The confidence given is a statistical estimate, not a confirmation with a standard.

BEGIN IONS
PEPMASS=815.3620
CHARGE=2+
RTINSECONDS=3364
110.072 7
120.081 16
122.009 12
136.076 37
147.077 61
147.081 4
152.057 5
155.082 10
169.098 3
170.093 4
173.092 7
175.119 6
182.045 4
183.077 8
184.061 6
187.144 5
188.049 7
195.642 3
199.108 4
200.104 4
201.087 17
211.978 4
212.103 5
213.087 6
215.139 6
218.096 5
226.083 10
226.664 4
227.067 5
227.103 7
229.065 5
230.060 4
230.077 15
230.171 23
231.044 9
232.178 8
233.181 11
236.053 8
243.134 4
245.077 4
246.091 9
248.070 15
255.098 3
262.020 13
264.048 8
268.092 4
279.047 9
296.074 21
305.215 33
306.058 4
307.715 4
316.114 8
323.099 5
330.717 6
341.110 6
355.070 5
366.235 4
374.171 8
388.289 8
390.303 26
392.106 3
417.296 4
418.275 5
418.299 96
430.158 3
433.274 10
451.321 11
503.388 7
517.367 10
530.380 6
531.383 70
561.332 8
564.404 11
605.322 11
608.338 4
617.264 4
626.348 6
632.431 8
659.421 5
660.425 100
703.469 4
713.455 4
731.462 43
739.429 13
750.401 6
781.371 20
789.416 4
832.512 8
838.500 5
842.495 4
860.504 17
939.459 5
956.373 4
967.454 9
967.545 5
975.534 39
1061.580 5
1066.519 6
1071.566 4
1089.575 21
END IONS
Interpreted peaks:
  147.077 y1
  296.074 y2
  418.299 b1
  531.383 b2
  660.425 b3
  731.462 b4
  860.504 b5
  975.534 b6
  1089.575 b7
  279.047 y2-17
  392.106 y3-18
  713.455 b4-18
  842.495 b5-18
  1071.566 b7-18
  390.303 a1
  503.388 a2
  632.431 a3
  703.469 a4
  832.512 a5
  1061.580 a7
  173.092 int(EA-28)
  183.077 int(EA-18)
  201.087 int(EA)
  215.139 int(IE-28)
  218.096 int(NM-28)
  227.067 int(ED-18)
  230.077 int(DN)
  236.053 int(NC(+45.99)-28)
  243.134 int(IE)
  245.077 int(ED)
  246.091 int(NM)
  264.048 int(NC(+45.99))
  316.114 int(AED)
  430.158 int(AEDN)
  305.215 intact tag
Assignment: (+304.21)-LIEAEDNMNC(+45.99)Q
Reliability: 0.99
Modifications: a TMTpro tag on the N-terminus and methylthio (MMTS) blocking on C10
Chemical formula: C59[13C]7H109N15[15N]2O24S3
Theoretical neutral mass: 1628.7169 Da
Explained intensity: 58%
Bond coverage: 9 of 10
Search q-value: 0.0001
Protein match: Small nuclear ribonucleoprotein Sm D3 (SNRPD3, P62318)
Taxon: Homo sapiens
Cleavage: one end was not made by the enzyme
Residues the ladder does not order: M8-N9

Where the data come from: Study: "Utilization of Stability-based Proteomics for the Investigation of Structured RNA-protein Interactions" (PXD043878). organism=Homo sapiens. Recorded for this sample: strain: LNCaP; material: nuclear lysate. Protease for the digest: trypsin. Spectra were recorded on Orbitrap Exploris 480 using HCD fragmentation.